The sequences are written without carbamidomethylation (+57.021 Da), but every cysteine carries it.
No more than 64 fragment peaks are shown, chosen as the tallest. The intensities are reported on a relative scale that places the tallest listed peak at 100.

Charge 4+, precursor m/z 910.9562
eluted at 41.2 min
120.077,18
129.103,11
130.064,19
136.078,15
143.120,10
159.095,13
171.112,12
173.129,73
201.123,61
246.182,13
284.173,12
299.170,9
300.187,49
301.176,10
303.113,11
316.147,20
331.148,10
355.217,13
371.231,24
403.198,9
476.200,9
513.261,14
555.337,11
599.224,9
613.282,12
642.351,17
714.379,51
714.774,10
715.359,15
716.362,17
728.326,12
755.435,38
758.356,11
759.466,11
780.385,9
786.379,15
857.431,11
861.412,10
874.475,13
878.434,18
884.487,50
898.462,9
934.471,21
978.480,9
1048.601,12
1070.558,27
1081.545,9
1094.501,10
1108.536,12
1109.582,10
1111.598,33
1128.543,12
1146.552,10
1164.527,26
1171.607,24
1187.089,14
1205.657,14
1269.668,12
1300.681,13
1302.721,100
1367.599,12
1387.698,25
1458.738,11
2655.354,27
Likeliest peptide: SIVACAAQNAGLIGVGHEYLASASETWELSSLAHK (confidence 90%)
Formula: C159H250N44O52S
Calculated monoisotopic mass: 3639.7991 Da
Error: -0.9 ppm
Explained intensity: 42%
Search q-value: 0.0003
From protein: Protein SIEVE ELEMENT OCCLUSION B (E6C27_scaffold501G001880, A0A5A7V141)
Position in protein: 238-272
Measured neutral mass: 3639.796 Da
Peak assignments:
284.173: y2
642.351: y6
755.435: y7
884.487: y8
1070.558: y9
1171.607: y10
1387.698: y12
1458.738: y13
1108.536: y20 2+
2655.354: y25
201.123: b2
300.187: b3
371.231: b4
1269.668: b13
129.103: y1-H2O
173.129: a2
303.113: internal ACA
136.078: imm(Y)
159.095: imm(W)

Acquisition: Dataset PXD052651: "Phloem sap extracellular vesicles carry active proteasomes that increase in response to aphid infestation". Organism: Cucumis melo var. momordica. The study characterises the proteome of extracellular vesicles isolated from melon phloem sap and asks how it changes in response to aphid infestation. Vesicle samples from aphid-infested and non-infested plants were analysed; each run holds two pooled samples, with two runs per condition. Conditions of this sample: material: phloem sap extracellular vesicles. Digestion of the proteins employed trypsin. Instrument: TripleTOF 5600.